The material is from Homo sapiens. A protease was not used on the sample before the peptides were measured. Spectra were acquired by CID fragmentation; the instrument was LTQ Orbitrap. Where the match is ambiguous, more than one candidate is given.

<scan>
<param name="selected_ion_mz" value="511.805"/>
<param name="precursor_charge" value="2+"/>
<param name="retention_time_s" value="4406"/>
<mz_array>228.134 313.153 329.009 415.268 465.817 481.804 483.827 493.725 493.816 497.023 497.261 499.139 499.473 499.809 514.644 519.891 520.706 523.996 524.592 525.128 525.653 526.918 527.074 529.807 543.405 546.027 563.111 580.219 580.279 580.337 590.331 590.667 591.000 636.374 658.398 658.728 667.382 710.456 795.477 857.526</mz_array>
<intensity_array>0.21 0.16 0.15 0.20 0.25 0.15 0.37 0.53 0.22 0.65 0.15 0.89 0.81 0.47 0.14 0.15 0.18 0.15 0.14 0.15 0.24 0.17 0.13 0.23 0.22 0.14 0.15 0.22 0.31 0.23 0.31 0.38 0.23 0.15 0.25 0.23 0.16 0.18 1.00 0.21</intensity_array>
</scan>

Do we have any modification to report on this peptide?
No modification to report.

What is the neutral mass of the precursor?
It comes to 1021.595 Da, via (m/z − 1.00728) × 2.

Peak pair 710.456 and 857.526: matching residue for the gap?
With a residue mass of 147.068, phenylalanine (F) matches the gap of 147.070.

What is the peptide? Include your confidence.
{"VQKIGALFF": 0.95}

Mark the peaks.
313.153 [y2+], 667.382 [y6+], 795.477 [y7+], 228.134 [b2+], 710.456 [b7+], 857.526 [b8+]